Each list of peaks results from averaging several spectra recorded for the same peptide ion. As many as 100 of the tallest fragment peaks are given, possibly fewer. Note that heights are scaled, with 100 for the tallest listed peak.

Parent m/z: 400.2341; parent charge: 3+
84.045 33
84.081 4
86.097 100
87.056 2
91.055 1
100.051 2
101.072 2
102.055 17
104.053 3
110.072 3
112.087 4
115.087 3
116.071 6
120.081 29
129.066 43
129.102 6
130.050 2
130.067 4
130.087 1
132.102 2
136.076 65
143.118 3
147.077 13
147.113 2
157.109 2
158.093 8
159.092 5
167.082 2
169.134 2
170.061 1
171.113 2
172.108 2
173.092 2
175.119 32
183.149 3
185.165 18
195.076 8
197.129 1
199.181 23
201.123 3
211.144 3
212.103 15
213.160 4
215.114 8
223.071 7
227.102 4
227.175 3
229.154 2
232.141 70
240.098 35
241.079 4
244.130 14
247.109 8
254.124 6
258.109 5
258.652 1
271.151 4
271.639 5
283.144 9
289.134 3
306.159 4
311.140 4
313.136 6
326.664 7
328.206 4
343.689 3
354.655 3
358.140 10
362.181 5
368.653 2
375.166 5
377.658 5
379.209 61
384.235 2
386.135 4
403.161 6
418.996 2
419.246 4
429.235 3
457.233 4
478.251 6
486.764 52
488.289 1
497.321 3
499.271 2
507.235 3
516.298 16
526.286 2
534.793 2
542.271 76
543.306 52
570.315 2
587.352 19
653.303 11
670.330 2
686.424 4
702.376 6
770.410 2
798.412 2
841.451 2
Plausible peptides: {"LINRWPLMR": 0.99}
Theoretical neutral mass: 1197.6805 Da; Intensity explained: 32%; Cleavages seen: 7 of 8; Protein match: 5'-deoxynucleotidase YfbR (yfbR, P76491)
Fragment matches:
- imm. L/I, 86.10
- imm. N, 87.06
- imm. M, 104.05
- imm. R-NH3, 112.09
- y1-H2O, 157.11
- y1-NH3, 158.09
- imm. W, 159.09
- y1, 175.12
- a2, 199.18
- b2, 227.18
- y4++, 258.65
- y2-NH3, 289.13
- y2, 306.16
- int(INR), 384.24
- y3, 419.25
- int(NRW), 457.23
- y7-NH3++, 478.25
- y7++, 486.76
- b4, 497.32
- y4-NH3, 499.27
- y4, 516.30
- y8-NH3++, 534.79
- y8++, 543.31
- int(INRW), 570.32
- y5, 702.38
- y6-NH3, 841.45

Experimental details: Sample from Escherichia coli. These are HCD spectra.